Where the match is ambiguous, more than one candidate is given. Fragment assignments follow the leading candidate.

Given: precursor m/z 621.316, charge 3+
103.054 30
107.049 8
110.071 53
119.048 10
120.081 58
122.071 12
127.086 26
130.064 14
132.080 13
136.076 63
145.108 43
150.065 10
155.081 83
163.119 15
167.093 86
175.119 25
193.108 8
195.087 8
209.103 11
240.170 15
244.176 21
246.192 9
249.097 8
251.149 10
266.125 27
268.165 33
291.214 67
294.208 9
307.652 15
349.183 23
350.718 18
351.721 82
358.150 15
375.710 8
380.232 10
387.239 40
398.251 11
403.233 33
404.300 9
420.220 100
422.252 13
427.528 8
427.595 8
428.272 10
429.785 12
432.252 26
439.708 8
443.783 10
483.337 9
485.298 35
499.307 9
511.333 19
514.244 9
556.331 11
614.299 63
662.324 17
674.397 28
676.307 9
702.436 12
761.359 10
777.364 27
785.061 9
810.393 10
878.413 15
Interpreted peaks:
  175.119 y1
  349.183 y3
  420.220 y4
  614.299 y5
  307.652 y5²⁺
  777.364 y6
  878.413 y7
  439.708 y7²⁺
  676.307 y10²⁺
  761.359 y12²⁺
  244.176 b1
  398.251 b3
  511.333 b4
  674.397 b5
  483.337 a4
  268.165 internal PGL
  110.071 imm. H
  120.081 imm. F
  136.076 imm. Y
  145.108 intact tag
Best hit: [iTRAQ4plex]-VPGLYYFTYH[Carbamidomethyl]ASSR (prob. 0.90)
Chemical formula: C85[13C]3H124N21[15N]O23
Intensity explained: 42%
Bonds covered: 11 of 13
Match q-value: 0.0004
From protein: Complement C1q subcomponent subunit B (C1QB, P02746)
Location: 164-177
Species: Homo sapiens
Order not fixed by the main ion series: Y6-F7

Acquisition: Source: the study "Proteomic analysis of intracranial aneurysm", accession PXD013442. Taxonomy: Homo sapiens. Sample conditions: material: brain vessel tissue; groups in itraq mix: control and three intracranial aneurysm subgroups (pooled). Protease used: trypsin. These are HCD spectra acquired on LTQ Orbitrap.